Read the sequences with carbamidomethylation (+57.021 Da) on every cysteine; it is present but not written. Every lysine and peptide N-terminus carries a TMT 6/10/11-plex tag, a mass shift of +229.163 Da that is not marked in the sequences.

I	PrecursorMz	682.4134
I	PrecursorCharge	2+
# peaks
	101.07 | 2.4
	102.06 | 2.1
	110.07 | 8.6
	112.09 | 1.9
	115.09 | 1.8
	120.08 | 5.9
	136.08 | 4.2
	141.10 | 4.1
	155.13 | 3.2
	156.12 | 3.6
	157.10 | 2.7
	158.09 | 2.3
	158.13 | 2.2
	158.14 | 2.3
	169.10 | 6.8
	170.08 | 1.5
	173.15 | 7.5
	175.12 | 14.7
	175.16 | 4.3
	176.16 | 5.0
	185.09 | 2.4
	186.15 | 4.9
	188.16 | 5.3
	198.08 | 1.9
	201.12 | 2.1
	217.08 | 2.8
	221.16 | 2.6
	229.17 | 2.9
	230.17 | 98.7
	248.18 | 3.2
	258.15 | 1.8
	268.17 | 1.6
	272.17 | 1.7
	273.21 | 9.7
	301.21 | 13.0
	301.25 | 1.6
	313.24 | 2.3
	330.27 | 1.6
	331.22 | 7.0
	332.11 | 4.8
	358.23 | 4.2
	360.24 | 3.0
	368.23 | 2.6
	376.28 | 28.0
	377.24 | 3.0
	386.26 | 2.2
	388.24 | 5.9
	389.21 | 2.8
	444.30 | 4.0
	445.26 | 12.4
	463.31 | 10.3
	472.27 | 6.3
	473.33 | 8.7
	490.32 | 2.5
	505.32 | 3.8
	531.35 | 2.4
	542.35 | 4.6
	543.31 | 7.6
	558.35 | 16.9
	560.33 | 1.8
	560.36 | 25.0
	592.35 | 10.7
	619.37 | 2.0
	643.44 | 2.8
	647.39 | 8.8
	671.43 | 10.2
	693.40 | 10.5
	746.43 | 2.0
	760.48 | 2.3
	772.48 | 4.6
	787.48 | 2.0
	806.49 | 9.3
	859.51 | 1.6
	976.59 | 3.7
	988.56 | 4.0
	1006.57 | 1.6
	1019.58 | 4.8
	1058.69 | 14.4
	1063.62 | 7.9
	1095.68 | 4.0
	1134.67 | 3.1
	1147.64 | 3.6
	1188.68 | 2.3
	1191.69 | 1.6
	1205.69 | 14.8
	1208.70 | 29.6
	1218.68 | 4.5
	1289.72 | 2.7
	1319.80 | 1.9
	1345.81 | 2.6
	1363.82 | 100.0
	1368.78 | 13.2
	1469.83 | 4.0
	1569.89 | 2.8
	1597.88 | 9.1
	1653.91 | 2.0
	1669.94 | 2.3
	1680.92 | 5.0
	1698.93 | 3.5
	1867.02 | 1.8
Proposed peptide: ASGILTSEK
Estimated confidence: 99%
Competing matches: none found
Formula: C54[13C]8H108N12[15N]2O19; Mass error: -0.1 ppm; Explained intensity: 49%; Bond coverage: 8 of 8; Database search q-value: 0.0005; Protein match: Centrosomal protein of 290 kDa (CEP290, O15078); Position in protein: 2154-2162; Organism: Homo sapiens; Residues whose order the peaks leave open: none
Matched peaks: 102.06 is E immonium | 230.17 is intact tag | 258.15 is internal SGI | 273.21 is a1 | 301.21 is b1 | 360.24 is a2 | 376.28 is y1 | 388.24 is b2 | 445.26 is b3 | 505.32 is y2 | 558.35 is b4 | 592.35 is y3 | 643.44 is a5 | 671.43 is b5 | 693.40 is y4 | 772.48 is b6 | 806.49 is y5 | 859.51 is b7 | 976.59 is y7 | 988.56 is b8 | 1063.62 is y8 | 1363.82 is prec

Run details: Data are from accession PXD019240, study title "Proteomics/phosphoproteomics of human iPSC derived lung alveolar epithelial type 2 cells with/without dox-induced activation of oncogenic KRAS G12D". This sample is of Homo sapiens origin. Sample details: strain: iPSC line with NKX2-1 GFP and SFTPC tdTomato reporters; material: iPSC-derived alveolar epithelial type 2 cells; genotype: doxycycline-inducible KRAS G12D in AAVS1; extract: whole proteome; tmt mix: doxycycline vs vehicle. Digest: trypsin. Data were collected on Q Exactive HF-X. Note that fragments of known charge are reported as if singly charged.